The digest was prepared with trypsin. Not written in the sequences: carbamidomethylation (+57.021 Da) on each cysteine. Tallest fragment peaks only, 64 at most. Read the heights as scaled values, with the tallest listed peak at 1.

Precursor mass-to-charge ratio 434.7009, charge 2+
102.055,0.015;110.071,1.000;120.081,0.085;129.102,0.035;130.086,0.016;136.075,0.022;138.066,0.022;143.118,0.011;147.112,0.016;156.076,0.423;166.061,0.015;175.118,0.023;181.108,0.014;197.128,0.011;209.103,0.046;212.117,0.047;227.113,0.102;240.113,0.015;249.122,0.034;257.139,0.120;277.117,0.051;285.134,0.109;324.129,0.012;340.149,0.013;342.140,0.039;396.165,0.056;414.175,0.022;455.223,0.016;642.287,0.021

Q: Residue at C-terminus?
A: Residue: histidine (H).

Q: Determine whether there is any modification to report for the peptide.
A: No, there is none to report.

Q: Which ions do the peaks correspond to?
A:
y1 156.076
y2 227.113
y3 342.140
y4 455.223
b2 285.134
b3 414.175
b5 642.287
y1-H2O 138.066
y2-H2O 209.103
y3-H2O 324.129
b3-H2O 396.165
a2 257.139
FE-CO internal 249.122
FE internal 277.117
Imm-E 102.055
Imm-H 110.071
Imm-F 120.081

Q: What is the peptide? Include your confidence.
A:
1. HFEIDAH	very high

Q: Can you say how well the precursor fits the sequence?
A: The mass error is -0.3 ppm, as the calculated m/z is 434.7010.

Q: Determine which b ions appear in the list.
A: b2, b3 and b5.

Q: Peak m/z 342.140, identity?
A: Identity of m/z 342.140: y3 - the last 3 residues (DAH), charge 1+.

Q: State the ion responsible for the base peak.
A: The ion Imm-H gives the peak at m/z 110.071; it corresponds to the immonium ion of histidine.